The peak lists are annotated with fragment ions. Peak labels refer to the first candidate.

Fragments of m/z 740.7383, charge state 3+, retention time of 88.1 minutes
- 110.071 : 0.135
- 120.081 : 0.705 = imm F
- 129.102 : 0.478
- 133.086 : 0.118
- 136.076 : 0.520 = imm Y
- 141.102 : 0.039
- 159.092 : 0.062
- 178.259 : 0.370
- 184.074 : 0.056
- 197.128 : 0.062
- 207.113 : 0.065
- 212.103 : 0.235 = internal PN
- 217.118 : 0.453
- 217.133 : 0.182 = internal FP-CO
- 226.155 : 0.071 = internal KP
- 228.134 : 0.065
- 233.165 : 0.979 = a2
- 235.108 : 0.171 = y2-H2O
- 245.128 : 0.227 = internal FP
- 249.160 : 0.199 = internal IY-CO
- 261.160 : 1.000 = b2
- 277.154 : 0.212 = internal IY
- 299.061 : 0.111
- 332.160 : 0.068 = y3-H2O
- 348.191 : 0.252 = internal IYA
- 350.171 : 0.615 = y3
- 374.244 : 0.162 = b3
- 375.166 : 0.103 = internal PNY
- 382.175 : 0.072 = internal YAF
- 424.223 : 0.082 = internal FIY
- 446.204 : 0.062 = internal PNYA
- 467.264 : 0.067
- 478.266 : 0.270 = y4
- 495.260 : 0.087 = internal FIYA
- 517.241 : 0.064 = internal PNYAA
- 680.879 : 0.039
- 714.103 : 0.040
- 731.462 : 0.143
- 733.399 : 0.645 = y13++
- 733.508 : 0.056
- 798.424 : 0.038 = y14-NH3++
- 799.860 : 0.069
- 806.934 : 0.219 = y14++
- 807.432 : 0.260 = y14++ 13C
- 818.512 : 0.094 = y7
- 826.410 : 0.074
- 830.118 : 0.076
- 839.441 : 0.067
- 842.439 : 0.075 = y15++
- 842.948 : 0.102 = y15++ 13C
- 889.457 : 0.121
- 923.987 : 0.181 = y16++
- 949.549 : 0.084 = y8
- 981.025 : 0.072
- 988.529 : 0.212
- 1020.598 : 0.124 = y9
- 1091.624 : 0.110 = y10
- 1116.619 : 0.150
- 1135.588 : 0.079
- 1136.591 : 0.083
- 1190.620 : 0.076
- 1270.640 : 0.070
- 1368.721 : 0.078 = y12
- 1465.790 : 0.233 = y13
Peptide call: IFIYAFPNYAAMKLVKPFS
Assignment confidence: high, 99%
Could also be: -
Intensity explained: 71%
Bond coverage: 12 of 18
Organism: Homo sapiens
Measured neutral mass: 2219.193 Da

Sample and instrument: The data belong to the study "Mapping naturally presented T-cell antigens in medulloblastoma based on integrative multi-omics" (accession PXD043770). Source organism: Homo sapiens. Sample conditions: material: brain tumor tissue; clinical group: medulloblastoma; extract: HLA class II immunoprecipitation (Tü39 and L243). Which protease was used? None; the peptides were measured undigested. The fragmentation method was HCD, and the measurements were made on Orbitrap Fusion Lumos.